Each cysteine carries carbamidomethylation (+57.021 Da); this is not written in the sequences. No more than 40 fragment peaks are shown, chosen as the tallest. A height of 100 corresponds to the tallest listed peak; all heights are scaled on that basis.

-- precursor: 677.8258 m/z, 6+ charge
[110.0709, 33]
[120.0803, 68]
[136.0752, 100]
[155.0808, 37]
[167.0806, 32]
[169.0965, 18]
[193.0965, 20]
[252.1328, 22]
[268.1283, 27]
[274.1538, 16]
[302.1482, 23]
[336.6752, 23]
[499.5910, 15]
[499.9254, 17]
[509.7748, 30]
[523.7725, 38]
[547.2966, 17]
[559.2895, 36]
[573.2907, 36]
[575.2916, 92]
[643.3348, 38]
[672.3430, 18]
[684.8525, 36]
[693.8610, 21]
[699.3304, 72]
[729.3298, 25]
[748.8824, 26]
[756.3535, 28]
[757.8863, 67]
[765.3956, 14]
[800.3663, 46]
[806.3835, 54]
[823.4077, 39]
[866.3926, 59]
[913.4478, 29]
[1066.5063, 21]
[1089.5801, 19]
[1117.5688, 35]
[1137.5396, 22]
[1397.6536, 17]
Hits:
1. RPSYAPPPT[-18.0106]PAPATQMPSTPGFVGYNPYSHLAYNNYR - very low, 35%
Observed mass: 4060.911 Da
Labelled peaks:
[110.0709, 33] [immonium H]
[120.0803, 68] [immonium F]
[136.0752, 100] [immonium Y]
[155.0808, 37] [PG internal]
[167.0806, 32] [n/a]
[169.0965, 18] [AP internal]
[193.0965, 20] [n/a]
[252.1328, 22] [T[-18.0106]PA internal]
[268.1283, 27] [n/a]
[274.1538, 16] [n/a]
[302.1482, 23] [PGF internal]
[336.6752, 23] [b6²⁺]
[499.5910, 15] [n/a]
[499.9254, 17] [n/a]
[509.7748, 30] [n/a]
[523.7725, 38] [b10²⁺]
[547.2966, 17] [a5]
[559.2895, 36] [b11²⁺]
[573.2907, 36] [n/a]
[575.2916, 92] [b5]
[643.3348, 38] [b13²⁺]
[672.3430, 18] [b6]
[684.8525, 36] [b14-H2O²⁺]
[693.8610, 21] [b14²⁺]
[699.3304, 72] [y11²⁺]
[729.3298, 25] [y5]
[748.8824, 26] [b15-H2O²⁺]
[756.3535, 28] [y12²⁺]
[757.8863, 67] [b15²⁺]
[765.3956, 14] [n/a]
[800.3663, 46] [y6]
[806.3835, 54] [y21³⁺]
[823.4077, 39] [b16²⁺]
[866.3926, 59] [y14²⁺]
[913.4478, 29] [y7]
[1066.5063, 21] [y18²⁺]
[1089.5801, 19] [a11]
[1117.5688, 35] [b11]
[1137.5396, 22] [y9]
[1397.6536, 17] [y11]

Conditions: The biological material was derived from Homo sapiens. Experimental condition: strain: Expi293F; material: purified recombinant PBAF complex bound to acetylated nucleosome; treatment: DSS cross-linking with ADP-BeF3. Proteins were digested with trypsin. Mass spectrometer: Q Exactive. Fragmentation method: HCD.